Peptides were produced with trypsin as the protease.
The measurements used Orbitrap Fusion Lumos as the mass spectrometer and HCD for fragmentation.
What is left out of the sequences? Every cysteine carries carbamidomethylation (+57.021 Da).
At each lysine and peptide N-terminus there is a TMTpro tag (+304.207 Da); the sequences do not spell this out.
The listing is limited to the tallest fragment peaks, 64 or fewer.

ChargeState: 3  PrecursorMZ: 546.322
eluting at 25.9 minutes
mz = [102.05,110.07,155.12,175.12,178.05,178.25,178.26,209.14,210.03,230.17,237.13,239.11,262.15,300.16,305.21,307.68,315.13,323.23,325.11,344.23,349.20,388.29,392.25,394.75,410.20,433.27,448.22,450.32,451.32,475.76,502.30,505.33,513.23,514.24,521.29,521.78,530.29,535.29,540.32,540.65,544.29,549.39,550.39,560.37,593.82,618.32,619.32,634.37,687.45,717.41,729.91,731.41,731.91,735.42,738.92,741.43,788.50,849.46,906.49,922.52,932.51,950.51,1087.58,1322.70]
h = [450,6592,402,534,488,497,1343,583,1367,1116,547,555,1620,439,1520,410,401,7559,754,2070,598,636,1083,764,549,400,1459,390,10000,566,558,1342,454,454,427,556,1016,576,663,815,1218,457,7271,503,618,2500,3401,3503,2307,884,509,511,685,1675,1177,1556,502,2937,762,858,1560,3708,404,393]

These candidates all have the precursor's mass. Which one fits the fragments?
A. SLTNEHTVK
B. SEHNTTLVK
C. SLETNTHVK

Option C: SLETNTHVK.

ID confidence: 99%
Matched peaks:
m/z 102.05: immonium E
m/z 110.07: immonium H
m/z 209.14: HV-CO internal
m/z 237.13: HV internal
m/z 239.11: TH internal
m/z 305.21: cleaved tag
m/z 344.23: y3++
m/z 392.25: b1
m/z 394.75: y4++
m/z 451.32: y1
m/z 502.30: y6++
m/z 505.33: b2
m/z 535.29: b7-H2O++
m/z 540.32: precursor-H2O+++
m/z 540.65: precursor-NH3+++
m/z 544.29: b7++
m/z 550.39: y2
m/z 593.82: b8++
m/z 634.37: b3
m/z 687.45: y3
m/z 717.41: b4-H2O
m/z 735.42: b4
m/z 788.50: y4
m/z 849.46: b5
m/z 922.52: a6
m/z 932.51: b6-H2O
m/z 950.51: b6
m/z 1087.58: b7